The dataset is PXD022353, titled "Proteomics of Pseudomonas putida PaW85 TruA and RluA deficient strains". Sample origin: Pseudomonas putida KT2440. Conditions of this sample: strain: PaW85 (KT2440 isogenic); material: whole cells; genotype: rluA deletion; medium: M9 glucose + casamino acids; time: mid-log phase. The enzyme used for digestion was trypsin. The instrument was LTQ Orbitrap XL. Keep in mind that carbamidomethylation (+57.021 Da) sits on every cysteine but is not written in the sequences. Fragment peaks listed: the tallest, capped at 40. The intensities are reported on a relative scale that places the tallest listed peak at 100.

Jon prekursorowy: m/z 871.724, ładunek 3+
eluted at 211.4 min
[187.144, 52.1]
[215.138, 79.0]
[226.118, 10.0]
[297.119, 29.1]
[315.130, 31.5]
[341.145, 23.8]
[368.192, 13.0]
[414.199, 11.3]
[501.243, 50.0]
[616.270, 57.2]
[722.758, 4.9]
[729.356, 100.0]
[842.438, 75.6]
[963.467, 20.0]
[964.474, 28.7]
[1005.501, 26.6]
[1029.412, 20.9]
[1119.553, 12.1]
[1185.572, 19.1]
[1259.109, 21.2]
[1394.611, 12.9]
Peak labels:
mz,ion
501.24,y3
616.27,y4
729.36,y5
842.44,y6
1005.50,y7
1119.55,y8
1394.61,y10
215.14,b2
187.14,a2
226.12,int. PQ
341.15,int. PQD
Proposed peptides:
#1 TLLPQDYCVEDCNYLLDYYR [90%]
Chemical formula: C116H169N27O38S2
Calculated monoisotopic mass: 2612.1563 Da
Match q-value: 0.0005
Source protein: Gamma-glutamylputrescine oxidase (puuB, Q88K44)
Location: 271-290
Organism: Pseudomonas putida
Precursor neutral mass: 2612.150 Da
Order not shown by the fragments: T1-L2, L3-E10, D11-C12, Y18-R20